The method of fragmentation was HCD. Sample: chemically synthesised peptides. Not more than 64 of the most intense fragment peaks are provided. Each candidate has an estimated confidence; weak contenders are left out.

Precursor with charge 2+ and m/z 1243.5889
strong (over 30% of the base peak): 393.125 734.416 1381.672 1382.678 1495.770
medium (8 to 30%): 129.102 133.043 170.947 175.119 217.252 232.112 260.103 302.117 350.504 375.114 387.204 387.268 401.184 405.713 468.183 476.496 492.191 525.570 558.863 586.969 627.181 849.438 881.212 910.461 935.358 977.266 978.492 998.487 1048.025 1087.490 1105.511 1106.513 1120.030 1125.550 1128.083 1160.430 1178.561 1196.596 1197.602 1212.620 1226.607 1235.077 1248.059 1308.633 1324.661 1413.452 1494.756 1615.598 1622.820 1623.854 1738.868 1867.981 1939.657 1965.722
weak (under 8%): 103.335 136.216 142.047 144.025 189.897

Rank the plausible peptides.
MTC(+57.02)VEQDKLGQAFEDAFEVLR
How sure: very high, 99%

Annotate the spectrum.
1382.678 [y12+ M+1], 734.416 [y6+], 1381.672 [y12+], 1495.770 [y13+ M+1], 393.125 [b3+], 1197.602 [y10+ M+1], 375.114 [b3-H2O+], 1494.756 [y13+], 1196.596 [y10+], 1235.077 [precursor-NH3++], 175.119 [y1+], 1125.550 [y9+], 1178.561 [y10-H2O+], 492.191 [b4+], 133.043 [imm. C(cam)], 387.268 [y3+], 978.492 [y8+], 849.438 [y7+], 1087.490 [b9-H2O+], 1324.661 [y11+], 1105.511 [b9+]